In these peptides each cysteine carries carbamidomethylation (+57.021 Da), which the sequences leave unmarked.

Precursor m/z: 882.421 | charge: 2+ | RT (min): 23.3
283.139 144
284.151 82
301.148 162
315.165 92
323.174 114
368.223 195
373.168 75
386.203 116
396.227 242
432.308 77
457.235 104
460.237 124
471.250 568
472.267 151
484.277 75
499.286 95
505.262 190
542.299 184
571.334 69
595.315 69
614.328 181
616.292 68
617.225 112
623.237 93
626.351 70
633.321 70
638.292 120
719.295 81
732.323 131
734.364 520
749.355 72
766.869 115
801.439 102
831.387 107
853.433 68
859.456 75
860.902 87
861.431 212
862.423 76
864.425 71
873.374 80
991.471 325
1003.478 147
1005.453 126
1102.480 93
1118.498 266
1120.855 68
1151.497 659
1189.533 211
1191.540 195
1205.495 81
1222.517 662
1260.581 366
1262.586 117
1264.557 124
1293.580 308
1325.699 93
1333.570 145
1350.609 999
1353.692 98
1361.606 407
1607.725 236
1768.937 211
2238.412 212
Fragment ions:
505.262 y5
633.321 y6 +Q
734.364 y7 +T
862.423 y8 +Q
991.471 y9 +E
1151.497 y10 +C
1222.517 y11 +A
1293.580 y12 +A
1350.609 y13 +G
1607.725 y16 +GSL
301.148 b3 +[Carbamyl]-LGS
471.250 b5 +LG
542.299 b6 +A
386.203 y4-H2O
616.292 y6-NH3
1205.495 y11-NH3
638.292 y12-H2O²⁺
1333.570 y13-NH3
766.869 y15-H2O²⁺
283.139 b3-H2O
396.227 b4-H2O
595.315 b7-H2O
315.165 int(GSLG)
Rank 1: [Carbamyl]-LGSLGAACEQTQTEGAK [probable, 90%]
Monoisotopic mass: 1762.8156 Da | Explained intensity: 53% | Protein: Complement component C8 alpha chain (C8A, P07357) | Species: Homo sapiens | Neutral mass: 1762.827 Da | Order not fixed by the main ion series: G2-S3, T13-K17

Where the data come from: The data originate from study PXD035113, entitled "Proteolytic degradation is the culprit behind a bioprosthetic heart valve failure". Species of origin: Homo sapiens. Protease used: trypsin. The peptides were measured on maXis.